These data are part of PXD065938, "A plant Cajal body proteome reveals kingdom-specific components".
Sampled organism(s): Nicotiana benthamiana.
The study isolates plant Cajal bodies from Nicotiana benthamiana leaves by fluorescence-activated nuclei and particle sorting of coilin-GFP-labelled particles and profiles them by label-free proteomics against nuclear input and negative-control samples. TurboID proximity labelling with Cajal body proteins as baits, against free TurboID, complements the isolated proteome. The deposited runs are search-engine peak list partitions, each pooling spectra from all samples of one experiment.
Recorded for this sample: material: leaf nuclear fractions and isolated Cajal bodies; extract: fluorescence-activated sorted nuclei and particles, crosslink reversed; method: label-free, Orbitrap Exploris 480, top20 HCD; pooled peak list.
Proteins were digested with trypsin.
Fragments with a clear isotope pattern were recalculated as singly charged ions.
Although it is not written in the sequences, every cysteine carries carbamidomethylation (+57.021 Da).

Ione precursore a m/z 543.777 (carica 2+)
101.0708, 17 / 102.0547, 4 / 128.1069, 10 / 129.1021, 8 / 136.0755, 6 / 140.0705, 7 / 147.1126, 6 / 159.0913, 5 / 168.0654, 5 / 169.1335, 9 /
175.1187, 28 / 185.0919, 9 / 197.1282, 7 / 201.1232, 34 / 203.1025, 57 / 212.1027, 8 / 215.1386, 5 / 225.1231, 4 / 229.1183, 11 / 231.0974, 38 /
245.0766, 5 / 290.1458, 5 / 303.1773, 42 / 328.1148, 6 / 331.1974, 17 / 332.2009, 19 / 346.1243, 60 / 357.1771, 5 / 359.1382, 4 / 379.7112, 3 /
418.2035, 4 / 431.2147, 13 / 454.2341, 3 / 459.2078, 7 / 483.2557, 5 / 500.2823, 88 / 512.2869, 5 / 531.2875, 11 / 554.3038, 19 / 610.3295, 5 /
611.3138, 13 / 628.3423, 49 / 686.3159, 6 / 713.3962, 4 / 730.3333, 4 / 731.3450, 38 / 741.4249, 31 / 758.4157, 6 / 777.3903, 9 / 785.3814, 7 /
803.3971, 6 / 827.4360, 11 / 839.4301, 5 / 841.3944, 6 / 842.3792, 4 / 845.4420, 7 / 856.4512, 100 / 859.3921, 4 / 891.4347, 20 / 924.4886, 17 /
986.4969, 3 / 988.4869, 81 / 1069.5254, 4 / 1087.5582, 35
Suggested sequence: TEDIQPIDR (secure, 99%)
Modified residues: none; Calculated mass: 1085.5353 Da; Cleavages seen: 6 of 8; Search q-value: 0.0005; Measured neutral mass: 1085.539 Da
Fragment ions: 856.4512 = y7+; 500.2823 = y4+; 346.1243 = b3+; 203.1025 = a2+; 628.3423 = y5+; 231.0974 = b2+; 201.1232 = int. DI-CO; 741.4249 = y6+; 175.1187 = y1+; 101.0708 = imm. Q; 431.2147 = a4+; 611.3138 = y5-NH3+; 229.1183 = int. DI; 459.2078 = b4+; 328.1148 = b3-H2O+; 357.1771 = int. DIQ; 290.1458 = y2+; 483.2557 = y4-NH3+; 610.3295 = y5-H2O+; 839.4301 = y7-NH3+; 245.0766 = int. ED; 102.0547 = imm. E